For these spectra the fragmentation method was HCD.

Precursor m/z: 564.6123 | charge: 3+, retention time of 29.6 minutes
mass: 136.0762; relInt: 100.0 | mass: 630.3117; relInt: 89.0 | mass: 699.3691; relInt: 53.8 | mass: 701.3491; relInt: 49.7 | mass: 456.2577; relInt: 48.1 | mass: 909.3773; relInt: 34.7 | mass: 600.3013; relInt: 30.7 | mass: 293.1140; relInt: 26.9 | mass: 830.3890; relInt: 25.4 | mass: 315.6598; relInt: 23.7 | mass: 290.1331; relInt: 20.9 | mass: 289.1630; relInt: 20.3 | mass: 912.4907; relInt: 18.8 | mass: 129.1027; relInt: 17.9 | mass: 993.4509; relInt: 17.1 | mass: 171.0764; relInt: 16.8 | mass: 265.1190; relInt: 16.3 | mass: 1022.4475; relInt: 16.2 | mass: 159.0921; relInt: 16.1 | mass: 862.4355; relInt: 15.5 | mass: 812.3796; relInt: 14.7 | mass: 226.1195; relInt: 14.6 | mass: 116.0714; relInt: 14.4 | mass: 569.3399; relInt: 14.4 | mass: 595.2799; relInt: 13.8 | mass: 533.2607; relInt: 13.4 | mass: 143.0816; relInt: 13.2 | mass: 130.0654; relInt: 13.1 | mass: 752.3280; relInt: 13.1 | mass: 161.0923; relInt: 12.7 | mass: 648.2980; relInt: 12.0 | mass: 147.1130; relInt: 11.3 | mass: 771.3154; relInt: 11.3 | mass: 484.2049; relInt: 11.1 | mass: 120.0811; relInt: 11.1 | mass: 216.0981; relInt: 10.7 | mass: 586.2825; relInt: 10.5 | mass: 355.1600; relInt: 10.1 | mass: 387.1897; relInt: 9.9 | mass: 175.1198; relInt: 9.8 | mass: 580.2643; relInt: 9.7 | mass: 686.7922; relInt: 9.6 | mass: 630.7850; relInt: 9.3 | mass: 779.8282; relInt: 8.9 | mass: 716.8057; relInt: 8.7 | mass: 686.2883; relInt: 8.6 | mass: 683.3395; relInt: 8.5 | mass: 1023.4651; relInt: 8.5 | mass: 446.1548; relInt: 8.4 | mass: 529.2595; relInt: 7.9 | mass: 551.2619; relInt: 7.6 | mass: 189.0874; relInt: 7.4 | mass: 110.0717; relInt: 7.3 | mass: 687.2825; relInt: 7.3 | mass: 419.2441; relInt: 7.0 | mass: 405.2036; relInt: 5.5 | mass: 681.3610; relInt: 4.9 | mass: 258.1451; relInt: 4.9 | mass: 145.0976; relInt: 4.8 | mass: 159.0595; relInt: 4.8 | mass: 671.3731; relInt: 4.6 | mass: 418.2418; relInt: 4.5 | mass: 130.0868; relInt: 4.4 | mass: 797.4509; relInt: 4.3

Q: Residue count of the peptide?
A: Number of residues: 14.

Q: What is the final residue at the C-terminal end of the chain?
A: K (lysine).

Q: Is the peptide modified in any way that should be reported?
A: Yes, it carries carbamylation on the N-terminus.

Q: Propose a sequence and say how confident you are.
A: (carb)-EKIDAVYEAPQEEK
Assignment confidence: 99%

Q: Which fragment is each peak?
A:
- y1 +K, 147.1130
- y3 +EE, 405.2036
- y4 +Q, 533.2607
- y5 +P, 630.3117
- y5^2, 315.6598
- y6 +A, 701.3491
- y7 +E, 830.3890
- y8 +Y, 993.4509
- b4, 529.2595
- b5 +A, 600.3013
- b6 +V, 699.3691
- b7 +Y, 862.4355
- y1-H2O, 129.1027
- y1-NH3, 130.0868
- y2-H2O, 258.1451
- y3-H2O, 387.1897
- y6-H2O, 683.3395
- y7-H2O, 812.3796
- y11-H2O^2, 630.7850
- b6-H2O, 681.3610
- a6, 671.3731
- PQ internal, 226.1195
- YE-CO internal, 265.1190
- YE internal, 293.1140
- PQE internal, 355.1600
- PQEE internal, 484.2049
- Imm-Y, 136.0762

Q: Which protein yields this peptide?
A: 72 kDa type IV collagenase (MMP2, P08253), residues 518 to 531.

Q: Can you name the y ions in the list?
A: y1, y3, y4, y5, y6, y7 and y8.

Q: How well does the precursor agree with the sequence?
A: A theoretical m/z of 564.6089 puts the error at +5.9 ppm.